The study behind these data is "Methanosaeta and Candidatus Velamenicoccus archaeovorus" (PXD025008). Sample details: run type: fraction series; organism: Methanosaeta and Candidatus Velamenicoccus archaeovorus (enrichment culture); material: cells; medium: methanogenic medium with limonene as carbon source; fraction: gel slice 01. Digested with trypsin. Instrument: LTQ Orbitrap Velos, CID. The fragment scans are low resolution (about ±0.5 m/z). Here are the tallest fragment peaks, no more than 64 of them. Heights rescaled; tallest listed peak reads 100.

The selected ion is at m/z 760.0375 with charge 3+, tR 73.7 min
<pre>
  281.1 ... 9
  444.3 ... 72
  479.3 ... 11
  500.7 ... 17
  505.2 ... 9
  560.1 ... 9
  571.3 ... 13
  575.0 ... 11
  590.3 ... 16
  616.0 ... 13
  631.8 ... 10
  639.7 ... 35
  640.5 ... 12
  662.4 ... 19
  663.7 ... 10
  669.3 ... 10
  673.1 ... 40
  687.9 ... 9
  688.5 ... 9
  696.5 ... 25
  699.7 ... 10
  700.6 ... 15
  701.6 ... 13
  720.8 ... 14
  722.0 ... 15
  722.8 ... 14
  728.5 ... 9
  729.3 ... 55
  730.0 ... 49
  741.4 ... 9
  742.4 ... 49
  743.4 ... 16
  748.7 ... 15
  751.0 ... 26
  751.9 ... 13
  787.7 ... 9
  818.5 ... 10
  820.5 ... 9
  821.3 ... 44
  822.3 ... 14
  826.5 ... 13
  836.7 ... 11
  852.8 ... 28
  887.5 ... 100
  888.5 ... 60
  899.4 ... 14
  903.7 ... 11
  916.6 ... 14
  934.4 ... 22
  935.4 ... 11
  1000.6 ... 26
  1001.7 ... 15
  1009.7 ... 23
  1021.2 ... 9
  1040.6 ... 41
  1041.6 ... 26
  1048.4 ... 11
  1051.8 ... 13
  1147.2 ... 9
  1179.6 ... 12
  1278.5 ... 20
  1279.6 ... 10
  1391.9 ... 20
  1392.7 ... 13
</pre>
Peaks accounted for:
662.4 y6
887.5 y8 +PQ
444.3 y8^2
1000.6 y9 +L
616.0 y11^2 +MV
673.1 y12^2 +N
729.3 y13^2 +I
852.8 y15^2 +FV
916.6 y16^2 +Q
821.3 b7
934.4 b8 +I
1048.4 b9 +N
1179.6 b10 +M
590.3 b10^2
1278.5 b11 +V
639.7 b11^2
696.5 b12^2 +L
822.3 b7 isotope
888.5 y8 isotope
935.4 b8 isotope
1001.7 y9 isotope
1279.6 b11 isotope
Putative peptide: SDEDQFVINMVLPQGSTIER (99%)
Calculated mass: 2277.0947 Da
Mass error: -1.8 ppm
Backbone bonds with an ion: 9 of 19
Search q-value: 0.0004
Residues whose order the peaks leave open: S1-D4, F6-V7, P13-Q14, G15-R20